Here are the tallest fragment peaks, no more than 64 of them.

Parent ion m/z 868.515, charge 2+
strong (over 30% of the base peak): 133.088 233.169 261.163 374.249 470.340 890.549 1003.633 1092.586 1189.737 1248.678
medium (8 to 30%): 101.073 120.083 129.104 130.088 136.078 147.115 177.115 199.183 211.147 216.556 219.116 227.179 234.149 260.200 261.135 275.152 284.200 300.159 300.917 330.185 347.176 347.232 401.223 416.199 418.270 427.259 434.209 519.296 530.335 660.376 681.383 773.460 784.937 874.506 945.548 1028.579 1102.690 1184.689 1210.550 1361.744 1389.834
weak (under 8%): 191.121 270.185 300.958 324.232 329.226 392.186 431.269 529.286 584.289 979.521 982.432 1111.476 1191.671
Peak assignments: 147.115 y1, 260.200 y2, 470.340 y4, 890.549 y8, 1003.633 y9, 1189.737 y11, 219.116 b2, 347.176 b3, 434.209 b4, 129.104 y1-H2O, 130.088 y1-NH3, 416.199 b4-H2O, 529.286 b5-H2O, 1248.678 b12-H2O, 191.121 a2, 270.185 VIG internal, 324.232 IPL internal, 101.073 imm(Q), 120.083 imm(F), 136.078 imm(Y)
First choice: FAQSLSVIGSYIPLIK
Posterior probability: 0.50
Competing matches: FAQSLSVIGSYIPIIK 0.50
The I/L forms fit the peaks equally well.

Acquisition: The sample: material: bacterial cells; medium: meat simulation medium; time: exponential growth phase. The sample was digested using trypsin. Run on Q Exactive HF-X, fragmented with HCD.